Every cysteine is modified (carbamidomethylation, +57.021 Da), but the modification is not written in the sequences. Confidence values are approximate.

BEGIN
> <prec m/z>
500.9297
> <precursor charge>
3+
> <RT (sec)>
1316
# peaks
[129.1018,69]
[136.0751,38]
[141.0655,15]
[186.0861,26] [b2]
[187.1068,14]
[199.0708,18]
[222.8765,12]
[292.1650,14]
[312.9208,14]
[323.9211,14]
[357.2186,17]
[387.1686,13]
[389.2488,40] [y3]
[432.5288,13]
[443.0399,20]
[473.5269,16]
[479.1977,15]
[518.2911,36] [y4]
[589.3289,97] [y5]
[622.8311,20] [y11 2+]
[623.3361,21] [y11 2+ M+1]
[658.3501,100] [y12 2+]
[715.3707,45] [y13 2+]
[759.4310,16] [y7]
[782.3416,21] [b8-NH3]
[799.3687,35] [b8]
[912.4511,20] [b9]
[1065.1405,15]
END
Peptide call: ANAERAEGIAETIR
Posterior probability: 99%
Close rivals: none in contention
Modified residues: none; Elemental formula: C61H105N21O23; Monoisotopic mass: 1499.7692 Da; Mass error: -1.3 ppm; Explained intensity: 60%; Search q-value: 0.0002; Protein match: Short-chain dehydrogenase/reductase SDR (MSMEI_0515, I7G1Z1); Position in protein: 40-53; Observed mass: 1499.767 Da

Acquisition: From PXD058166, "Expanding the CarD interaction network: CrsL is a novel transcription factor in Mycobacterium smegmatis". The sample comes from Mycolicibacterium smegmatis. Conditions of this sample: material: cells; genotype: wild type (untagged); time: stationary phase (24 h); medium: Middlebrook 7H9 with 0.2% glycerol and 0.05% Tween 80; extract: anti-FLAG immunoprecipitation eluate. Peptides were generated by digestion with trypsin. Fragmentation was carried out by HCD, with Orbitrap Fusion Lumos as the instrument.